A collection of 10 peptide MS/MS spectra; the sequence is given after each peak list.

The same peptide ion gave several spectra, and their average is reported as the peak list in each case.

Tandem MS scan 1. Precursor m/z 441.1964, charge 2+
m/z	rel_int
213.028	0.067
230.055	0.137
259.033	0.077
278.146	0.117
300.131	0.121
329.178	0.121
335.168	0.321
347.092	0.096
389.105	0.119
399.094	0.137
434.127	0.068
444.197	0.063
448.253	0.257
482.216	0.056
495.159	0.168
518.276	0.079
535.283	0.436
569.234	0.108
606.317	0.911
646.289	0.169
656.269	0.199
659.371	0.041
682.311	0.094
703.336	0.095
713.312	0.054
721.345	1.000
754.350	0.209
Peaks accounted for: y2 (278.15), internal-ASLG (329.18), y3 (335.17), b3 (347.09), b4 (434.13), y4 (448.25), y5 (535.28), y6 (606.32), y7-H2O (703.34), y7 (721.35)
Peptide matches:
- C[Carbamidomethyl]DASLGMK, confident
Order taken from the database: M7-K8

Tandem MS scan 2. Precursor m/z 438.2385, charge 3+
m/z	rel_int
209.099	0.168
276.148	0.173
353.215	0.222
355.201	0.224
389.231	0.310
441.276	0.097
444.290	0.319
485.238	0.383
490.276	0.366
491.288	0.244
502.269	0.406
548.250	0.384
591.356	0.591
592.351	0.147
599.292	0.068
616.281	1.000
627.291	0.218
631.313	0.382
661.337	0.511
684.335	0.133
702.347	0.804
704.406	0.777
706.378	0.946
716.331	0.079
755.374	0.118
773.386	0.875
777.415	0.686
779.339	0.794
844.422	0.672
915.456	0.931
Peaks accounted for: y3 (355.20), y4-NH3 (485.24), y4 (502.27), y5 (631.31), y6-H2O (684.34), y6 (702.35), y7-H2O (755.37), y7 (773.39), y8 (844.42), y9 (915.46)
Peptide matches:
- AAAALAAAAEFAHK, confident
Order taken from the database: A1-L5, A12-K14

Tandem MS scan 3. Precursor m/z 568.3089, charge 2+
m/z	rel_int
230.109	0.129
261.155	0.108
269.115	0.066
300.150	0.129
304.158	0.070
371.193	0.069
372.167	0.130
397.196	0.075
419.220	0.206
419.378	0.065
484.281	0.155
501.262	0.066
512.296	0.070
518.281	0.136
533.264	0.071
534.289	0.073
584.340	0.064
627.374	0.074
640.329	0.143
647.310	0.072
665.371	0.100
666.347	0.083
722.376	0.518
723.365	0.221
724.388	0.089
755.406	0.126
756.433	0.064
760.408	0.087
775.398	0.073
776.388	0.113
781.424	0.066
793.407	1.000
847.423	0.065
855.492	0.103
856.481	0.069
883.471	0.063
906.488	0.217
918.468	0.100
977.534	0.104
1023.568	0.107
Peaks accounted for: b3 (230.11), y2 (261.16), internal-GFV (304.16), y8++ (397.20), y4 (419.22), y5-NH3 (501.26), y5 (518.28), y6 (665.37), y7 (722.38), y8-H2O (775.40), y8-NH3 (776.39), y8 (793.41), y9 (906.49), y10 (977.53)
Peptide matches:
- ASAIAGFVSANK, confident
Order taken from the database: A1-S2, S9-A10, N11-K12

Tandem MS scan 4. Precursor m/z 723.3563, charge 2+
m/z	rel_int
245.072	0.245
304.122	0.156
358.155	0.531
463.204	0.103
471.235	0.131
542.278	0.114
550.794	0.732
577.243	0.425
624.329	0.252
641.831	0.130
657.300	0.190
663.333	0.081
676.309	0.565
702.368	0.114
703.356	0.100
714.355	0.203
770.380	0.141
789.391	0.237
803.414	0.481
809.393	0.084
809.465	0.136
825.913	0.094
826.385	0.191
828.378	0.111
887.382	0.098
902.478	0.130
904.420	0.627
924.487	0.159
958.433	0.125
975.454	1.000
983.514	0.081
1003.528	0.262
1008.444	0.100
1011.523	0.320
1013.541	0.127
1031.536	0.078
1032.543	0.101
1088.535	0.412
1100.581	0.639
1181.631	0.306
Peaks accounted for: b2 (245.07), b3 (358.16), y3 (463.20), b4 (471.24), b5 (542.28), y4 (577.24), b6 (657.30), y5 (676.31), b7 (770.38), y6 (789.39), y7-NH3 (887.38), y7 (904.42), y8-NH3 (958.43), y8 (975.45), y9 (1088.54)
Peptide matches:
- DEIIADLVNQC[Carbamidomethyl]R, confident
Order taken from the database: D1-E2, Q10-R12

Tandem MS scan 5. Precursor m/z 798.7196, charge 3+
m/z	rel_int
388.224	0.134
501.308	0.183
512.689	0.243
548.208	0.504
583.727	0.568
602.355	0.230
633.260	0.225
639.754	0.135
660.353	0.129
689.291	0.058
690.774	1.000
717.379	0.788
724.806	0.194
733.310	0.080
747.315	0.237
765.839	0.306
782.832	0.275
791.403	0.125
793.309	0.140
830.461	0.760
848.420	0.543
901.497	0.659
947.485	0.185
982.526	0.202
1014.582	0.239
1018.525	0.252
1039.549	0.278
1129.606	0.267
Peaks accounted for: y4 (388.22), y5 (501.31), b8++ (512.69), b9++ (548.21), b10++ (583.73), y6 (602.36), b11++ (633.26), b12++ (690.77), y7 (717.38), b13++ (747.32), b14++ (782.83), b6 (793.31), y8 (830.46), y9 (901.50), y10 (1014.58), y11 (1129.61)
Peptide matches:
- AC[Carbamidomethyl]WHTHC[Carbamidomethyl]AAAVDLALDTLAAAR, confident
Order taken from the database: A1-H6, C7-A8, A19-R22

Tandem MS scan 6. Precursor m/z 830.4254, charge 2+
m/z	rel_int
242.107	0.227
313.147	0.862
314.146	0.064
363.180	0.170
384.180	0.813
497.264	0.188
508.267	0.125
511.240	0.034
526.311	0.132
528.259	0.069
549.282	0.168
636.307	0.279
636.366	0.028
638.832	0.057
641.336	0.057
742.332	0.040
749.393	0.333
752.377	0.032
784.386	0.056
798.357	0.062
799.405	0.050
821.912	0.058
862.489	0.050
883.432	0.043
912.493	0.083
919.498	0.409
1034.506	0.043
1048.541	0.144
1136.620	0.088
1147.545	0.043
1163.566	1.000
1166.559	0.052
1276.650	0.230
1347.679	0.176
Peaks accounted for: b3 (242.11), b4 (313.15), b4 M+1 (314.15), y3 (363.18), b5 (384.18), b6 (497.26), y5 (549.28), y6 (636.31), y12++ (638.83), y7 (749.39), b9 (798.36), prec-NH3++ (821.91), y8 (862.49), y9 (919.50), y10 (1048.54), y11 (1163.57), y12 (1276.65), y13 (1347.68)
Peptide matches:
- [Acetyl]-AGAAALN[Deamidated]EGILSSVSEK, confident
Order taken from the database: A1-A3, S13-V14, S15-K17

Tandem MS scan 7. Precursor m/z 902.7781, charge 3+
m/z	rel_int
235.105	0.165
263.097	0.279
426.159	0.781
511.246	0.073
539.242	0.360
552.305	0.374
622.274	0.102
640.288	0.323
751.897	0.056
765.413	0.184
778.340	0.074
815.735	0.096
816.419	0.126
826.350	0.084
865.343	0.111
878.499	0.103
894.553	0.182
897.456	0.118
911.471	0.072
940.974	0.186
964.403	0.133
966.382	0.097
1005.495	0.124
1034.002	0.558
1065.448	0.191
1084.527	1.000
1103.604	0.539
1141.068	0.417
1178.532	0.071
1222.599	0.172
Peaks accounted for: a2 (235.11), b2 (263.10), b3 (426.16), a4 (511.25), b4 (539.24), y9++ (552.31), b5-H2O (622.27), b5 (640.29), y12++ (751.90), y6 (765.41), b7 (826.35), y7 (878.50), y15++ (897.46), y16++ (940.97), y17++ (1005.50), y18++ (1034.00), y19++ (1084.53), y9 (1103.60), y20++ (1141.07), y21++ (1222.60)
Peptide matches:
- DFYITGESYAGHYVPQLSQLVYR, confident
Order taken from the database: D1-F2, Y9-G11, H12-V14, P15-Q16, S18-R23

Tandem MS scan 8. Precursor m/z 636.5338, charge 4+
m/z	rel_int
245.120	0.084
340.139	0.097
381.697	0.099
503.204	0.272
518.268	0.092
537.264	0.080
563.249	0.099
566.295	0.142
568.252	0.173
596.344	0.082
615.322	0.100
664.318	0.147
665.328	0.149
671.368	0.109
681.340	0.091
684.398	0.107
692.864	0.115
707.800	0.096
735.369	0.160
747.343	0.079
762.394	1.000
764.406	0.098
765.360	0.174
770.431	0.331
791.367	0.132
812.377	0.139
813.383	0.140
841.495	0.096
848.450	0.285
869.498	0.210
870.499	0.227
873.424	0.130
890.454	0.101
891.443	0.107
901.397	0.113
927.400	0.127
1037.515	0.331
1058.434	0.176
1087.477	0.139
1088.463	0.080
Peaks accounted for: b3 (340.14), b6 (664.32), b7-H2O (747.34), b7 (765.36), y6 (901.40), y7 (1087.48), y7 M+1 (1088.46)
Peptide matches:
- AMHPVQTYAMYYWC[Carbamidomethyl]FHYFK, fairly confident
Order taken from the database: A1-H3, P4-Q6, Y8-Y12, C14-K19

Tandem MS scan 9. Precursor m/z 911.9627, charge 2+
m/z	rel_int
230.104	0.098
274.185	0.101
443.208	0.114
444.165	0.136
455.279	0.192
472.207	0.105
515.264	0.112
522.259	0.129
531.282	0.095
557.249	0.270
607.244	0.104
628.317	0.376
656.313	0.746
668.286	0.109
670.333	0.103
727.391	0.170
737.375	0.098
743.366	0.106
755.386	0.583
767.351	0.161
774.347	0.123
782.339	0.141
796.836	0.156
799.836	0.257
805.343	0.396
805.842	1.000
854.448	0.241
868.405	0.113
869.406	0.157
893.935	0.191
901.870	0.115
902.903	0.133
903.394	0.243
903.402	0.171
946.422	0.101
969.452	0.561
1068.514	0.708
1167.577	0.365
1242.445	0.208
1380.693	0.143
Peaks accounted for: b4 (443.21), y4 (522.26), b6 (557.25), a7 (628.32), b7 (656.31), a8 (727.39), b8-H2O (737.38), b8 (755.39), y7 (767.35), b9 (854.45), y8 (868.41), y9 (969.45), y10 (1068.51), y11 (1167.58), y14 (1380.69)
Peptide matches:
- ALEEGGVVVTTSTGAEFR, fairly confident
Order taken from the database: A1-E4, S12-G14, A15-R18

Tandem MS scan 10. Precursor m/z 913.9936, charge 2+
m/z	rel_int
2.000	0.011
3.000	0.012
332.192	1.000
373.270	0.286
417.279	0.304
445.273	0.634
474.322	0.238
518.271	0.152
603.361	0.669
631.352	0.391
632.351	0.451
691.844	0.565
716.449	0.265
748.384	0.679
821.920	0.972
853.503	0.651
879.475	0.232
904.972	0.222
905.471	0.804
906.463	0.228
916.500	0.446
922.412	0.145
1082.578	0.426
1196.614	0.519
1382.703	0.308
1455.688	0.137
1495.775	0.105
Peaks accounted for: b3 (332.19), y3 (373.27), a4 (417.28), b4 (445.27), y4 (474.32), y5 (603.36), b5 (631.35), y11++ (691.84), y6 (716.45), y12++ (748.38), y13++ (821.92), y7 (853.50), prec-H2O++ (904.97), prec-NH3++ (905.47), y9 (1082.58), y10 (1196.61), y11 (1382.70), y12 (1495.78)
Peptide matches:
- ALFLWNNDHIETLIK, confident
Order taken from the database: A1-L2, N7-D8, L13-K15

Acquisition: In terms of species, the sample is from Zea mays. Ions fragmented via CID.